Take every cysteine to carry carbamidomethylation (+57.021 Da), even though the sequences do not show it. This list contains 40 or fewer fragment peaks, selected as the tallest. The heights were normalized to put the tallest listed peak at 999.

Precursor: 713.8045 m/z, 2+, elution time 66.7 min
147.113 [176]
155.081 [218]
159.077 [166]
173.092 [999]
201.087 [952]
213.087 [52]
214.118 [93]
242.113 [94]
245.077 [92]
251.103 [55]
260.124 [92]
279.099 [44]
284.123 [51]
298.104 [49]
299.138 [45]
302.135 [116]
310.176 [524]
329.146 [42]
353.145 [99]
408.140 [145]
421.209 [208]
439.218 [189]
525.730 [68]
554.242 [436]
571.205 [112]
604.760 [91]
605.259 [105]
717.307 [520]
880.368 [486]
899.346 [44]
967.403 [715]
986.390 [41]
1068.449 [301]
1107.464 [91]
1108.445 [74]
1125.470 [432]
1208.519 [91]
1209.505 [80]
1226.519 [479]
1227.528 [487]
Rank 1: AETGTSYYDEYK - very high
Modified residues: none; Calculated mass: 1425.5936 Da; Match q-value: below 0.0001; Organism: Bdellovibrio bacteriovorus; Measured neutral mass: 1425.594 Da
Ions assigned:
147.113 [176] y(1)
155.081 [218] ?
159.077 [166] int. TG
173.092 [999] a(2)
201.087 [952] b(2)
213.087 [52] ?
214.118 [93] ?
242.113 [94] int. TGT-H2O
245.077 [92] int. DE
251.103 [55] int. SY
260.124 [92] int. TGT
279.099 [44] int. YD
284.123 [51] b(3)-H2O
298.104 [49] ?
299.138 [45] ?
302.135 [116] b(3)
310.176 [524] y(2)
329.146 [42] ?
353.145 [99] ?
408.140 [145] int. YDE
421.209 [208] y(3)-H2O
439.218 [189] y(3)
525.730 [68] ?
554.242 [436] y(4)
571.205 [112] int. YYDE
604.760 [91] y(10)-H2O^2+
605.259 [105] y(10)-H2O^2+ M+1
717.307 [520] y(5)
880.368 [486] y(6)
899.346 [44] ?
967.403 [715] y(7)
986.390 [41] ?
1068.449 [301] y(8)
1107.464 [91] y(9)-H2O
1108.445 [74] y(9)-NH3
1125.470 [432] y(9)
1208.519 [91] y(10)-H2O
1209.505 [80] ?
1226.519 [479] y(10)
1227.528 [487] y(10) M+1

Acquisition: The sample: organism: Bdellovibrio bacteriovorus; material: cells; extract: whole cell extract; method: Q Exactive, HCD, 120 min gradient. The digestion used trypsin. Fragmentation mode: HCD.